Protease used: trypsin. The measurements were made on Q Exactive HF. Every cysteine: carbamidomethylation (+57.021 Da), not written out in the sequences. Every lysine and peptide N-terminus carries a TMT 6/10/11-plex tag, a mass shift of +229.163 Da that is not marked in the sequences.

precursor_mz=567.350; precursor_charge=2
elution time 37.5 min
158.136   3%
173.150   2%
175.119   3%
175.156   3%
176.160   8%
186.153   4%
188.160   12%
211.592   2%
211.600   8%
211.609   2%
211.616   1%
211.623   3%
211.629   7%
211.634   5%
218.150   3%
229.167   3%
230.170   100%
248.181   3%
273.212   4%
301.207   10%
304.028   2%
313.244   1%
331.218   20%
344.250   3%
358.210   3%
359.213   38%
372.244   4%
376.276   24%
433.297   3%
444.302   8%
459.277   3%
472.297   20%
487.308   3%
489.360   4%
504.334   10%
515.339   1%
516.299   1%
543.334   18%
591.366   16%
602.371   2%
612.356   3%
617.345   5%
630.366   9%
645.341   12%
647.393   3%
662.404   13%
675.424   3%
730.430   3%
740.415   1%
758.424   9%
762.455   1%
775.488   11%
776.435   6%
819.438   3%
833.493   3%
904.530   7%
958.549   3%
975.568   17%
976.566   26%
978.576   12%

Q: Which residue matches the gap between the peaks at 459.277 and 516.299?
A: A difference of 57.022 is observed; it matches glycine (G), residue mass 57.021.

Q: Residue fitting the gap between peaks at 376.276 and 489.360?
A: Observed 113.084, residue mass 113.084, matched to leucine or isoleucine (L/I).

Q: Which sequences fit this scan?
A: AASGEIK, firm, 99%

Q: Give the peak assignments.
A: whole tag = 230.17; y1 = 376.28; b5 = 645.34; b1 = 301.21; b6 = 758.42; a5 = 617.35; y2 = 489.36; b2 = 372.24; a1 = 273.21; a6 = 730.43; y4 = 675.42; y6 = 833.49; b3 = 459.28; a2 = 344.25; y5 = 762.46; b4 = 516.30; b6-H2O = 740.42

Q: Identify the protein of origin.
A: Isopentenyl-diphosphate Delta-isomerase 1 (Idi1, P58044), residues 186 to 192.

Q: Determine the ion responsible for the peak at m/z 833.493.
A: m/z: 833.493 | Ion: y6 | Description: the last 6 residues (ASGEIK), charge 1+

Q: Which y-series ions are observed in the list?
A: y1, y2, y4, y5 and y6.